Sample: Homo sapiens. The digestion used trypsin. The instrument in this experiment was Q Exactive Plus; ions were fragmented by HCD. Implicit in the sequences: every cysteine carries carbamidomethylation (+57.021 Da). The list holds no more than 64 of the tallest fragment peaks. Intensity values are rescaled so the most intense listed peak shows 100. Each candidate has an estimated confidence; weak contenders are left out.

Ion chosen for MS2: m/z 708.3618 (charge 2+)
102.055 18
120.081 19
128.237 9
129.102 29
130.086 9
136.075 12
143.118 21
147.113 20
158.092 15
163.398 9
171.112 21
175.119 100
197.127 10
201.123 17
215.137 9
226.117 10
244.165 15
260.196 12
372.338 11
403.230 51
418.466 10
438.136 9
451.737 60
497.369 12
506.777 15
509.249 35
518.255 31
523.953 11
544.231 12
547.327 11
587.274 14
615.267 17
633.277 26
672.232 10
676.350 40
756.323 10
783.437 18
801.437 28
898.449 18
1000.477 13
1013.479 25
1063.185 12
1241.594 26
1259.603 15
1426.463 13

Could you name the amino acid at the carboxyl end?
Arginine, symbol R.

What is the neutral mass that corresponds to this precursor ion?
Evaluating 2 × (m/z − 1.00728) gives 1414.709 Da.

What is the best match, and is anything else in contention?
#1 GLLDDLRN(+0.98)DLDR (99%)

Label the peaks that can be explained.
y1 = 175.119, y3 = 403.230, y4 = 518.255, y5 = 633.277, y7^2+ = 451.737, y8^2+ = 509.249, b2 = 171.112, b7 = 783.437, b8 = 898.449, b9 = 1013.479, b11 = 1241.594, y1-NH3 = 158.092, y5-H2O = 615.267, y8-NH3 = 1000.477, a2 = 143.118

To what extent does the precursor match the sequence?
The calculated m/z equals 708.3599; accordingly, the error equals +2.7 ppm.

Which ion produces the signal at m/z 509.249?
The signal at m/z 509.249 corresponds to y8^2+, namely the last 8 residues (DLRNDLDR), charge 2+.

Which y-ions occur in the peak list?
y1, y3, y4, y5, y7 and y8.

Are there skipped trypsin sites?
1, C-terminal to R7.